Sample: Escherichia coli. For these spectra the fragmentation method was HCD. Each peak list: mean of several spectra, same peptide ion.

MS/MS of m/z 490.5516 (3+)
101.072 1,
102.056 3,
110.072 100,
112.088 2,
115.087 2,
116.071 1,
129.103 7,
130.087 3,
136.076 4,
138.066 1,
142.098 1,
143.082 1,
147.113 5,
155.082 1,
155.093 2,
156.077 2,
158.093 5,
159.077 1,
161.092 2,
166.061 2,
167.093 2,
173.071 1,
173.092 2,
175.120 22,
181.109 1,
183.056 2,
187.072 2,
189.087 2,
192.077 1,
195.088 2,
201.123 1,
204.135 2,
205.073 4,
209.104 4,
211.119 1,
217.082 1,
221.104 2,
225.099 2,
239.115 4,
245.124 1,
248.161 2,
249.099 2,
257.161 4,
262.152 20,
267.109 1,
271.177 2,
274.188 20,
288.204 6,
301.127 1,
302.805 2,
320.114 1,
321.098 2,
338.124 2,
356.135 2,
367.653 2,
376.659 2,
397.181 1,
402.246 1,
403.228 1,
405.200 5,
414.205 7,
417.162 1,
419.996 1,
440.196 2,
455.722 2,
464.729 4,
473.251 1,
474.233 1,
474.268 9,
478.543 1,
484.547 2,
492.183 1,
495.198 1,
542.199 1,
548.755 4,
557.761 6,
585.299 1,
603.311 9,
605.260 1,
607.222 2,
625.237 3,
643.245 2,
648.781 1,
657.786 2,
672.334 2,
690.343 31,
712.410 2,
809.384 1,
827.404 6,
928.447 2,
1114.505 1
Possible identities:
1. HW(diox)GETHSEAEVR (prob. 0.99)
Calculated monoisotopic mass: 1468.6331 Da | Share of listed intensity explained: 70% | Species: Escherichia coli
Fragment matches:
imm E: 102.056
imm H: 110.072
imm R-NH3: 112.088
y1-NH3: 158.093
int(GE-CO): 159.077
y1: 175.120
int(GE): 187.072
int(SE-CO): 189.087
int(TH-CO): 211.119
int(SE): 217.082
int(TH-H2O): 221.104
int(HS): 225.099
int(TH): 239.115
y2-NH3: 257.161
y2: 274.188
b2-H2O: 338.124
b2: 356.135
y3: 403.228
y7-H2O++: 405.200
y7++: 414.205
int(SEAE): 417.162
y8-H2O++: 455.722
y8++: 464.729
y4: 474.268
precursor-H2O+++: 484.547
b4: 542.199
y10-H2O++: 548.755
y10++: 557.761
y5-H2O: 585.299
y5: 603.311
b5-H2O: 625.237
b5: 643.245
y11-H2O++: 657.786
y6-H2O: 672.334
y6: 690.343
y7-H2O: 809.384
y7: 827.404
y8: 928.447
y10: 1114.505